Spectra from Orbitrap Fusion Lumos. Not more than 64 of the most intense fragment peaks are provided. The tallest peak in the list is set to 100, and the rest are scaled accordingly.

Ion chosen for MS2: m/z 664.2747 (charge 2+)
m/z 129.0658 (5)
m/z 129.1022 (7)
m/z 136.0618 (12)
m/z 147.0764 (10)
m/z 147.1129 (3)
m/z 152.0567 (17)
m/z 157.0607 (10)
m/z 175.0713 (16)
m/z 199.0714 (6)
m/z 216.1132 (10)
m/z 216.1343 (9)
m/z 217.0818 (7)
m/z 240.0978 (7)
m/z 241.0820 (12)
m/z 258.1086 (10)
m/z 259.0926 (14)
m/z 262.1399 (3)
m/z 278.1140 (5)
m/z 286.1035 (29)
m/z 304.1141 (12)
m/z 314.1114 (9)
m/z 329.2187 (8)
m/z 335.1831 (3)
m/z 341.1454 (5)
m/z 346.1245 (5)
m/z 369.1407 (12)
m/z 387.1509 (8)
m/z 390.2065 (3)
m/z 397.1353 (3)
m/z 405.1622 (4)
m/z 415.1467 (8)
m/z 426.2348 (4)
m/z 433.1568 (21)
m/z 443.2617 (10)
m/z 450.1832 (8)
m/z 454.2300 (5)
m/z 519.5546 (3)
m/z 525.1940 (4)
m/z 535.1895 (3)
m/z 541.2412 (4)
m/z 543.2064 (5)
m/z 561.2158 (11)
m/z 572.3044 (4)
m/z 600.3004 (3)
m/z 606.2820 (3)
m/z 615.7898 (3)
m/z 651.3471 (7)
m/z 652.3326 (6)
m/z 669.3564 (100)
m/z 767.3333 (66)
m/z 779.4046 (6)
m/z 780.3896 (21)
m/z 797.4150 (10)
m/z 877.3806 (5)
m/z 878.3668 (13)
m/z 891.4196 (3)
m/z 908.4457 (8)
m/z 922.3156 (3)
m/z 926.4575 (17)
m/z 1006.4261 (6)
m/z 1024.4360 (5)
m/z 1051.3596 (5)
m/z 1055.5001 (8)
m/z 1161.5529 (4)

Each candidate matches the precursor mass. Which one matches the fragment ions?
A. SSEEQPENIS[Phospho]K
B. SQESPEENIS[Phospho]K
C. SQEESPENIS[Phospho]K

Answer: A, SSEEQPENIS[Phospho]K. Match counts for b and y ions: 9 for A, 3 for B and 5 for C.

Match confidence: 99%
Fragment assignments: 147.1129: y1; 314.1114: y2; 541.2412: y4; 767.3333: y6; 1024.4360: y8; 175.0713: b2; 304.1141: b3; 433.1568: b4; 561.2158: b5; 129.1022: y1-H2O; 216.1343: y2-H3PO4; 329.2187: y3-H3PO4; 443.2617: y4-H3PO4; 572.3044: y5-H3PO4; 669.3564: y6-H3PO4; 335.1831: y6-H3PO4²⁺; 797.4150: y7-H3PO4; 877.3806: y7-H2O; 878.3668: y7-NH3; 926.4575: y8-H3PO4; 1006.4261: y8-H2O; 1055.5001: y9-H3PO4; 157.0607: b2-H2O; 286.1035: b3-H2O; 415.1467: b4-H2O; 543.2064: b5-H2O; 147.0764: a2; 405.1622: a4; 199.0714: SE-H2O internal; 217.0818: SE internal; 240.0978: EQ-H2O internal; 241.0820: EE-H2O internal; 258.1086: EQ internal; 259.0926: EE internal; 341.1454: PEN internal; 346.1245: SEE internal; 369.1407: EEQ-H2O internal; 387.1509: EEQ internal; 454.2300: PENI internal